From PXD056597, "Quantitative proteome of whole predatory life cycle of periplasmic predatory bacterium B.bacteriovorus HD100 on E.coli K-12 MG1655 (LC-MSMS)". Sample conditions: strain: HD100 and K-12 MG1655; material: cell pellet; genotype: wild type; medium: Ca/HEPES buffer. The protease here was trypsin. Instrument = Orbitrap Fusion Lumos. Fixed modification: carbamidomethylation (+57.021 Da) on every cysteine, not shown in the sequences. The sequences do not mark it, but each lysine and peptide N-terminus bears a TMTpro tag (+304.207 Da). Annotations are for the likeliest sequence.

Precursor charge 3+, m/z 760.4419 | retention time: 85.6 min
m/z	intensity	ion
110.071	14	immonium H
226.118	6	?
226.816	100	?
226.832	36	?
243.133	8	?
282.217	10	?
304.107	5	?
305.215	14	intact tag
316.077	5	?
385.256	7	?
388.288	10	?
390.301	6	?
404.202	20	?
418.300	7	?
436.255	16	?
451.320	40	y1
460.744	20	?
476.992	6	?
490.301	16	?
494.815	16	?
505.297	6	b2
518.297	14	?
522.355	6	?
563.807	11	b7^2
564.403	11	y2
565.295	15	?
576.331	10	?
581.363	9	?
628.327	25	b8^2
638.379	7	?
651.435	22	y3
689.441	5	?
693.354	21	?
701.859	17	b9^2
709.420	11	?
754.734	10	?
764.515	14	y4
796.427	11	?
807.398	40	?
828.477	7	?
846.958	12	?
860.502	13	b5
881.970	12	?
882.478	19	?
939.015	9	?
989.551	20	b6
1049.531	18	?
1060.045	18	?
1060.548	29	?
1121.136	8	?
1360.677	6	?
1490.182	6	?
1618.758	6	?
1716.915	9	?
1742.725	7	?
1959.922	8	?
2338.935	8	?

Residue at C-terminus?
K (lysine).

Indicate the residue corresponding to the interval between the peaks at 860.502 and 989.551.
Difference 129.049, in line with glutamate (E) (residue mass 129.043).

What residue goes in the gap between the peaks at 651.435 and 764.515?
The separation is 113.080, consistent with leucine or isoleucine (L/I) at residue mass 113.084.

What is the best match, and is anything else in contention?
EAILEEHEFLLSLK - 0.99

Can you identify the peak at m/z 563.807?
The signal at m/z 563.807 is annotated b7^2: the first 7 residues (EAILEEH), charge 2+.

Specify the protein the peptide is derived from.
Stress response kinase A (srkA, Q6MH53), residues 71 to 84.

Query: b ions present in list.
b2, b5, b6, b7, b8 and b9.